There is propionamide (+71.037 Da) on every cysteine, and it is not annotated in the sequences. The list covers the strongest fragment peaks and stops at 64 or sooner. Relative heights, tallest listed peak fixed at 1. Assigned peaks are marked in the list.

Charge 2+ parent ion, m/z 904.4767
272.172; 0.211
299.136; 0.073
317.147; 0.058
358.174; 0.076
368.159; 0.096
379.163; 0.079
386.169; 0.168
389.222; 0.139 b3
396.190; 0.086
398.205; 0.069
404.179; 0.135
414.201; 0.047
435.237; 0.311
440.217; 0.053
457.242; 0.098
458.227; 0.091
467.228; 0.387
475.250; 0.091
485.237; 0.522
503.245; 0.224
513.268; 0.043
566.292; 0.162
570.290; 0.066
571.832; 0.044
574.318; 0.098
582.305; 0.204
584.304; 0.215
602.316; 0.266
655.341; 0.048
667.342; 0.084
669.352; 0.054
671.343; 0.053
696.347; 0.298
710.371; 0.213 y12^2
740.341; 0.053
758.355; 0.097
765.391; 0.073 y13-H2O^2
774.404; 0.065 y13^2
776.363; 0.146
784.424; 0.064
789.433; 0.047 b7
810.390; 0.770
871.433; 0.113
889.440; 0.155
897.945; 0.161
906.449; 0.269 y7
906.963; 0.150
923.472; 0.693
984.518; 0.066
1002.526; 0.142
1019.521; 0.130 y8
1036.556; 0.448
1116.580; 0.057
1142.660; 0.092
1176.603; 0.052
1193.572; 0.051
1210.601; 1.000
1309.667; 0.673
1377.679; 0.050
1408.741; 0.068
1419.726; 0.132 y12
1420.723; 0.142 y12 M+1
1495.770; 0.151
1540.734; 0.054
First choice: LFQPFGVIDECTVLR
Probability correct: 90%
Calculated mass: 1806.9338 Da
Precursor error: +2.8 ppm
Backbone bonds with an ion: 4 of 14
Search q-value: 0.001
From protein: CUGBP Elav-like family member 5 (CELF5, Q8N6W0)
Location: 153-167
Protein's organism: Homo sapiens
Precursor neutral mass: 1806.939 Da

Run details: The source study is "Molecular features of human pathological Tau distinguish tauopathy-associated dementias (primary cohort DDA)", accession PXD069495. Sample origin: Homo sapiens. Sample conditions: material: cerebral cortex; clinical group: chronic traumatic encephalopathy; extract: sarkosyl-insoluble fraction. Enzymatic digestion was performed using trypsin. The instrument was timsTOF Pro.